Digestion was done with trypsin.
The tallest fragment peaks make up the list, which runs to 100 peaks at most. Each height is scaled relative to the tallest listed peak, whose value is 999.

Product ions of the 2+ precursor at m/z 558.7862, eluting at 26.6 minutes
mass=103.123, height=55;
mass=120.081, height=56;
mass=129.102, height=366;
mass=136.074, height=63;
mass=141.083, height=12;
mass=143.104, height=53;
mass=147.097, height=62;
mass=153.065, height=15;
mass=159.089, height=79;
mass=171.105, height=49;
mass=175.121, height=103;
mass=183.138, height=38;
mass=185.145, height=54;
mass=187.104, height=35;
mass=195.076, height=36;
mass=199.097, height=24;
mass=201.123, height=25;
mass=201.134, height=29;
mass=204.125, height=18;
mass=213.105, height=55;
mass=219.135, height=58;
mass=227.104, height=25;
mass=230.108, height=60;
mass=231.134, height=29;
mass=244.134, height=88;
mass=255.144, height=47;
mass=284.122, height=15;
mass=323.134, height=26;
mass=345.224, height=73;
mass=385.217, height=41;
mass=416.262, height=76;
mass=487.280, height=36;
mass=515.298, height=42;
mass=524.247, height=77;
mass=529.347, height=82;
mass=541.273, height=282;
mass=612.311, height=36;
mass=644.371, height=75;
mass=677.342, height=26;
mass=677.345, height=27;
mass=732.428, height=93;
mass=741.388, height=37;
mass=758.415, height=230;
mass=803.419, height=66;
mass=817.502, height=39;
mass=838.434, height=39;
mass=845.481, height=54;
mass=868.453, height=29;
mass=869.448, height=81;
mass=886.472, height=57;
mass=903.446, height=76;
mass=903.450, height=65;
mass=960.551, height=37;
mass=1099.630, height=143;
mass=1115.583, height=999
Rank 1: [+42.0106]-STQNDLAGLR
Certainty: 0.99
Could also be: none
Chemical formula: C45H77N15O18 | Monoisotopic mass: 1115.5571 Da | Explained intensity: 18% | Cleavages seen: 7 of 9 | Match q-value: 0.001 | Precursor neutral mass: 1115.558 Da
Assigned peaks:
y1 175.121
y3 345.224
y4 416.262
y5 529.347
y6 644.371
y7 758.415
y8 886.472
y7-NH3 741.388
y8-NH3 869.448